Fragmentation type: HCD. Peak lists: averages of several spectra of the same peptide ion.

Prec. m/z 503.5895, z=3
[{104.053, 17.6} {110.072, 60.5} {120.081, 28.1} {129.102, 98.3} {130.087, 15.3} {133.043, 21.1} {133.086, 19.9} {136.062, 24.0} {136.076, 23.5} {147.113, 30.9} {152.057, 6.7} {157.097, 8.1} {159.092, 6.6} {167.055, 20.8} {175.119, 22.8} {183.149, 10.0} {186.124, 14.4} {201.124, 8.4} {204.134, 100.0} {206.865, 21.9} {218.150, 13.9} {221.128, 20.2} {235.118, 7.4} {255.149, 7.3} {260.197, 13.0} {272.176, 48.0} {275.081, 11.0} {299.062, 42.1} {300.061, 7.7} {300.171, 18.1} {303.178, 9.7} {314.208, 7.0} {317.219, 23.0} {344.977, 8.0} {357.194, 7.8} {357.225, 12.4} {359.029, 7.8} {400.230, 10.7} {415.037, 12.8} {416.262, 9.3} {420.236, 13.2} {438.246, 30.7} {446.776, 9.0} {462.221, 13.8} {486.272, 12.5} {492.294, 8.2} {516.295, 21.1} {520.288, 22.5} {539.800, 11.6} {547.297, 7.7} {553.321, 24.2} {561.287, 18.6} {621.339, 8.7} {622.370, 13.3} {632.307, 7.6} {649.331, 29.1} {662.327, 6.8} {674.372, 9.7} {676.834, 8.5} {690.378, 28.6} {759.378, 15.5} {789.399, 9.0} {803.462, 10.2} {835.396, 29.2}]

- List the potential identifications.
  GVC(cam)NFQIHHLQR
Posterior probability: 99%

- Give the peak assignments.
  129.102 is a2, 110.072 is imm H, 690.378 is y5, 120.081 is imm F, 553.321 is y4, 175.119 is y1, 133.043 is imm C(cam), 539.800 is y8^2, 803.462 is y6, 303.178 is y2, 416.262 is y3, 676.834 is y10^2, 157.097 is b2

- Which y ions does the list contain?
  y1, y2, y3, y4, y5, y6, y8 and y10.

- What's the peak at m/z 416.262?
  The ion y3 accounts for m/z 416.262: the last 3 residues (LQR), charge 1+.

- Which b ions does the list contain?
  b2.